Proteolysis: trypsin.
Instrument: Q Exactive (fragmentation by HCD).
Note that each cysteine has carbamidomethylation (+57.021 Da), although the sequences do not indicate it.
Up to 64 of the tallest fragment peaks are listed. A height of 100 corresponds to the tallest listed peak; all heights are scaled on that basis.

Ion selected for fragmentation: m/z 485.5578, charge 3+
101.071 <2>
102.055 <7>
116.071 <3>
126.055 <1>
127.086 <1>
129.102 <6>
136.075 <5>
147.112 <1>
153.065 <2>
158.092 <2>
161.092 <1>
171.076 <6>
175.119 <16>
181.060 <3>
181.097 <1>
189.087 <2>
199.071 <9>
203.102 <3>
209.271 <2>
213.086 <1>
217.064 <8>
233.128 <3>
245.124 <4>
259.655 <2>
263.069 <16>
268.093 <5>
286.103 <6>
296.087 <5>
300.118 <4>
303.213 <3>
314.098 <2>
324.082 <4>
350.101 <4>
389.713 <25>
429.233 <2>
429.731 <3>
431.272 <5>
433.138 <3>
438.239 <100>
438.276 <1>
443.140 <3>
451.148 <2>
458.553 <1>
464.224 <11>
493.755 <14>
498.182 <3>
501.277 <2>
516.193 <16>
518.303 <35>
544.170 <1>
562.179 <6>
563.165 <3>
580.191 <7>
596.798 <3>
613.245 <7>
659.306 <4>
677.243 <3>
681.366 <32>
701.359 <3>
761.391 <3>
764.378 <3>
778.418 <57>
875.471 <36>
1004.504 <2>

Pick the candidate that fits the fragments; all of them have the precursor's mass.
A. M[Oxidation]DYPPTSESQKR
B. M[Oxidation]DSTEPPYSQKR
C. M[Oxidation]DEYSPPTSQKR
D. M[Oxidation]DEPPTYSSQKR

The peptide is M[Oxidation]DSTEPPYSQKR (B). How many b and y ions match? 7 for A, 16 for B, 7 for C and 7 for D.

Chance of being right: 0.99
Peak identities:
y7 2+	438.24
y6	778.42
y7	875.47
y4	518.30
y5	681.37
y6 2+	389.71
b2	263.07
y1	175.12
b5-CH4SO	516.19
y8-H2O 2+	493.76
parent-CH4SO 3+	464.22
b2-CH4SO	199.07
b6-CH4SO	613.25
imm E	102.06
b5	580.19
b3-CH4SO	286.10
internal ST-H2O	171.08
b5-H2O	562.18
imm Y	136.08
y3	431.27
b3	350.10
internal PPYSQK	701.36
b6	677.24
y6-NH3	761.39
b4-H2O	433.14
y2	303.21
y7-NH3 2+	429.73
y10 2+	596.80
y4 2+	259.66
y7-H2O 2+	429.23
b4	451.15
internal ST	189.09
y4-NH3	501.28
imm Q	101.07
y1-NH3	158.09
internal ST-CO	161.09